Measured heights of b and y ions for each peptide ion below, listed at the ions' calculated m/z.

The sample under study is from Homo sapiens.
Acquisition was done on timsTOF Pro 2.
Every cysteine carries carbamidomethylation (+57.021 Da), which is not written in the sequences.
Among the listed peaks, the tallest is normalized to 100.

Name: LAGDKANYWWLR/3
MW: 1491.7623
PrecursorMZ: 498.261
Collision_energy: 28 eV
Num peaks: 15
357.1768 75 b4
474.2823 34 y3
556.3090 22 b6
568.8036 100 y8++
626.3171 36 y9++
654.8278 66 y10++
660.3616 51 y4
670.3519 5 b7
690.3464 57 y11++
823.4250 54 y5
833.4152 22 b8
937.4679 98 y6
1008.5050 40 y7
1019.4945 45 b9
1136.6000 28 y8

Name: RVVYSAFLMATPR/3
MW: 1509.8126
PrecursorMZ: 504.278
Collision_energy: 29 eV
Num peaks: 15
256.1768 38 b2
272.1717 26 y2
355.2452 28 b3
373.2194 23 y3
444.2565 100 y4
497.2629 14 y9++
518.3085 33 b4
575.2970 70 y5
605.3406 18 b5
676.3777 60 b6
688.3810 33 y6
823.4461 44 b7
835.4495 26 y7
936.5302 26 b8
993.5186 20 y9

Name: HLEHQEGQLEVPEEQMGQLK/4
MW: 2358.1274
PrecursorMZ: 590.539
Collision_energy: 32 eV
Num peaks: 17
251.1503 48 b2
445.2769 34 y4
480.2201 100 b8++
517.2518 80 b4
530.2606 68 y9++
536.7621 70 b9++
576.3174 46 y5
601.2834 82 b10++
645.3104 43 b5
650.8177 58 b11++
704.3760 47 y6
774.3529 43 b6
833.4186 76 y7
959.4330 25 b8
962.4612 49 y8
1059.5139 36 y9
1201.5596 67 b10

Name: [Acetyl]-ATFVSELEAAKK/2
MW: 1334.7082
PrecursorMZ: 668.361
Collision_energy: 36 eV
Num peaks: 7
362.1711 87 b3
461.2395 22 b4
546.3246 57 y5
659.4086 100 y6
788.4512 48 y7
875.4833 78 y8
974.5517 85 y9

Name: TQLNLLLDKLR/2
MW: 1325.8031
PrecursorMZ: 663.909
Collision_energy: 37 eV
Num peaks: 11
230.1135 57 b2
416.2980 57 y3
457.2405 81 b4
531.3250 70 y4
570.3246 51 b5
644.4090 38 y5
683.4086 73 b6
757.4930 100 y6
870.5771 48 y7
984.6201 41 y8
1097.7041 47 y9

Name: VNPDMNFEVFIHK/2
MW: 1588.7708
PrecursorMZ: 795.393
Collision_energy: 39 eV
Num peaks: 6
397.2558 43 y3
772.4352 100 y6
919.5036 87 y7
1164.5870 57 y9
1376.6667 72 y11
1443.6726 98 b12

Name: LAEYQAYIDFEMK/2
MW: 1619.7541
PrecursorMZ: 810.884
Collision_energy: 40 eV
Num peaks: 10
314.1711 88 b3
477.2344 78 b4
554.2643 49 y4
669.2913 100 y5
676.3301 82 b6
782.3753 55 y6
839.3934 67 b7
945.4387 93 y7
1016.4758 50 y8
1307.5977 40 y10

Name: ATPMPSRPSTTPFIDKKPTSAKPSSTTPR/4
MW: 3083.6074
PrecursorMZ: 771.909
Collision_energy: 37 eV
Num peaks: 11
373.1956 100 y7++
401.1853 80 b4
561.2991 44 y5
741.3712 69 b7
745.3839 70 y7
800.9363 74 y15++
857.4783 46 y16++
1027.5406 53 b19++
1170.6227 71 b22++
1342.7219 58 y25++
1357.7434 45 y13

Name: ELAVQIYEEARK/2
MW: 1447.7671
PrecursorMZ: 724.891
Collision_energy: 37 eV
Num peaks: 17
243.1339 26 b2
303.2139 44 y2
314.1711 59 b3
374.2510 99 y3
413.2395 42 b4
503.2936 20 y4
541.2980 29 b5
632.3362 51 y5
654.3821 44 b6
795.3995 100 y6
817.4454 19 b7
908.4836 60 y7
1036.5422 48 y8
1075.5306 24 b9
1135.6106 34 y9
1206.6477 38 y10
1302.6688 35 b11